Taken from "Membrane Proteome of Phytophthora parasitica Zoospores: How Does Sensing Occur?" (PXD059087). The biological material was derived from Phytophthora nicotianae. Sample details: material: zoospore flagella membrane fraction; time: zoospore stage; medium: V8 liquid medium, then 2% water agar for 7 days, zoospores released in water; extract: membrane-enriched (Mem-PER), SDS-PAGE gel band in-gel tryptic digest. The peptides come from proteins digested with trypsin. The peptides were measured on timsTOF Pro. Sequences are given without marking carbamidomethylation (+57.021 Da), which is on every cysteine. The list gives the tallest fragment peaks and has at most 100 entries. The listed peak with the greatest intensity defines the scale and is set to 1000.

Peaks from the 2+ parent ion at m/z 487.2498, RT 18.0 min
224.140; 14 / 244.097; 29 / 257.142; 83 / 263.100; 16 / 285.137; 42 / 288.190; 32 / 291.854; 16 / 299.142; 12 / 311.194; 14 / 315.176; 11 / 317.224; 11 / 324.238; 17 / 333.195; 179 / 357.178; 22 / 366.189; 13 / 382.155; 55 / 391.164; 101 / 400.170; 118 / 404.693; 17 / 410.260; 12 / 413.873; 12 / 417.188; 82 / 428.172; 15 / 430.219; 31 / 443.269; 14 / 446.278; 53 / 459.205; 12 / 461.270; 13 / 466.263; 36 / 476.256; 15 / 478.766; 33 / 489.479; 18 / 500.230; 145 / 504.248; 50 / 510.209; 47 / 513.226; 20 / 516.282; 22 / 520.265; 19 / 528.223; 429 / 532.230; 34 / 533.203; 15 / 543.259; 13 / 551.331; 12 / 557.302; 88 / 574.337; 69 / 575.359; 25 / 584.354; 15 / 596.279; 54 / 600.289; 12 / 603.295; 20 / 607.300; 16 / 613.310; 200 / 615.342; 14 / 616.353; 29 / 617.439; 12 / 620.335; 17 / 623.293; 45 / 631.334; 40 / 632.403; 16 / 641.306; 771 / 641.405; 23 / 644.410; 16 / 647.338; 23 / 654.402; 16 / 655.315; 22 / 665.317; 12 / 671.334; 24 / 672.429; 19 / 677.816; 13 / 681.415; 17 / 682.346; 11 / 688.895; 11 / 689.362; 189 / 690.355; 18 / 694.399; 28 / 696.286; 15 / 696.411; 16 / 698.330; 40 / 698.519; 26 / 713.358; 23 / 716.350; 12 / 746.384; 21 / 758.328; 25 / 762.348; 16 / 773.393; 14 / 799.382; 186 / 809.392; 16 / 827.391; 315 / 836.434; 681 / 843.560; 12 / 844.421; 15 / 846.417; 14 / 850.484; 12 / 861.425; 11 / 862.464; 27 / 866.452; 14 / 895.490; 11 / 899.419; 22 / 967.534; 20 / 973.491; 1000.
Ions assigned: a2 (257.142) | b2 (285.137) | y2 (333.195) | int. DQL (357.178) | b3-H2O (382.155) | int. FDQ (391.164) | y3 (446.278) | a4 (500.230) | int. FDQL (504.248) | b4-H2O (510.209) | b4 (528.223) | int. DQLW (543.259) | y4 (574.337) | a5 (613.310) | b5-H2O (623.293) | b5 (641.306) | y5 (689.362) | b6 (827.391) | y6 (836.434) | precursor (973.491)
What it could be:
1. HFDQLWK: confident, 99%
Precursor error: +3.4 ppm | Share of listed intensity explained: 70% | Bond coverage: 6 of 6 | Neutral mass: 972.485 Da